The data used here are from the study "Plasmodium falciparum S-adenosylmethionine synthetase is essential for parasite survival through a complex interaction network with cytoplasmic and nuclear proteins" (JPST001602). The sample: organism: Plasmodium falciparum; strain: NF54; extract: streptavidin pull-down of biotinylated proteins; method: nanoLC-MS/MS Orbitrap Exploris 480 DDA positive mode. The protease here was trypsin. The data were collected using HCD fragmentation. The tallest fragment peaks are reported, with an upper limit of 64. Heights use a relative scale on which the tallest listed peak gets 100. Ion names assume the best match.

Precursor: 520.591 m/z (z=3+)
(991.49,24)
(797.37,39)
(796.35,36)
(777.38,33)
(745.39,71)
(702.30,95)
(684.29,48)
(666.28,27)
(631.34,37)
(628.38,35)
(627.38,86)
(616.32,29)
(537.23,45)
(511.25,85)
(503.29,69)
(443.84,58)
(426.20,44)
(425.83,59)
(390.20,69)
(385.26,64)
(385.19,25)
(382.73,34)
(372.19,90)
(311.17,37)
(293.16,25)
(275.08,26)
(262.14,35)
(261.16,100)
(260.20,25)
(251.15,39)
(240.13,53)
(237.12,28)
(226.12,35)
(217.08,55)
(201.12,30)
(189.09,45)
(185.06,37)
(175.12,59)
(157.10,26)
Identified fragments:
240.13  b2-18
261.16  y2
311.17  b3-18
372.19  y3-18
390.20  y3
426.20  b4-18
503.29  y4
631.34  y5
684.29  b6-18
702.30  b6
745.39  y6
797.37  b7-18
Shortlist:
1) EKADEELNQIENK, 99%
Calculated monoisotopic mass: 1558.7475 Da
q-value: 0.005
Order taken from the database: E1-E6, N12-K13